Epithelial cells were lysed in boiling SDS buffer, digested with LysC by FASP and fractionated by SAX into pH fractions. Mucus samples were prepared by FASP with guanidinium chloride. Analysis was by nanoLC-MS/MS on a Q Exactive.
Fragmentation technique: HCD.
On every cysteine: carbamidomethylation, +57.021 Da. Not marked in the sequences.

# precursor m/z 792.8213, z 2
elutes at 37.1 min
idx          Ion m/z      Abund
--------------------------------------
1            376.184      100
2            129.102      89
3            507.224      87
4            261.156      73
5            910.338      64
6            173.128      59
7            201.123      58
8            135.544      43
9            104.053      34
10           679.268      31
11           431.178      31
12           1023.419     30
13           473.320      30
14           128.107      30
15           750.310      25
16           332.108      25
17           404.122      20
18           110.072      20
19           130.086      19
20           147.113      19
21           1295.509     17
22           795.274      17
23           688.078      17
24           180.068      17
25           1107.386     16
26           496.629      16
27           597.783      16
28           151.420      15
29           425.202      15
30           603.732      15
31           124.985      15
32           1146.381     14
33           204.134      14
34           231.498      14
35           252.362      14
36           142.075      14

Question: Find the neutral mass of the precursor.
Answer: From (m/z − 1.00728) × 2 we get 1583.628 Da.

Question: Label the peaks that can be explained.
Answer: y(1) +K (147.113), y(2) +G (204.134), y(3) +G (261.156), y(4) +D (376.184), y(5) +M (507.224), y(7) +GD (679.268), y(8) +A (750.310), y(9) +C (910.338), y(10) +L (1023.419), b(2) +VT (201.123), b(4) +DD (431.178), y(1)-H2O (129.102), y(1)-NH3 (130.086), a(2) (173.128), internal-TDD (332.108), internal-CAGD (404.122), imm(M) (104.053)

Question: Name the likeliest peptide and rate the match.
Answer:
#1 VTDDMLCAGDMDGGK: 0.99

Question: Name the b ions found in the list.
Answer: b2 and b4.

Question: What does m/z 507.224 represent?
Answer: Ion: y(5). m/z: 507.224. Corresponds to the last 5 residues (MDGGK), charge 1+.

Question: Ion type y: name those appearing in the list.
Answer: y1, y2, y3, y4, y5, y7, y8, y9 and y10.